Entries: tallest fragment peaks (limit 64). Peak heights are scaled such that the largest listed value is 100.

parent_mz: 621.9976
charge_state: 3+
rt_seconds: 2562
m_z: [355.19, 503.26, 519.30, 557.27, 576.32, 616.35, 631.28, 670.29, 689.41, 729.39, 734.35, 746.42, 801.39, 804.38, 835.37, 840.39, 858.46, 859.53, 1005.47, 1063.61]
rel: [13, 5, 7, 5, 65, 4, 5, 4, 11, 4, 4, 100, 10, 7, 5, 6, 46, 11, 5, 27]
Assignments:
| m/z | ion |
|---|---|
| 519.30 | y4 |
| 576.32 | y5 |
| 631.28 | b6 |
| 670.29 | b7-H2O |
| 729.39 | y7-NH3 |
| 746.42 | y7 |
| 801.39 | b8 |
| 840.39 | b9-H2O |
| 1005.47 | b10 |
| 1063.61 | y10 |
Candidate: AVAEEMGIGFLGIGFQPK
Conf.: probable, 90%
PTMs: none; Calculated mass: 1862.9601 Da; Precursor error: +5.8 ppm; Bond coverage: 6 of 17; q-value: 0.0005; Observed mass: 1862.971 Da

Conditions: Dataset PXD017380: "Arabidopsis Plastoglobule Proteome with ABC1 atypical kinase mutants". This one is from Arabidopsis thaliana. Sample details: strain: Col-0; time: 2.5 weeks growth; medium: soil, 16 hour photoperiod. Digestion of the proteins employed trypsin. The instrument was Q Exactive.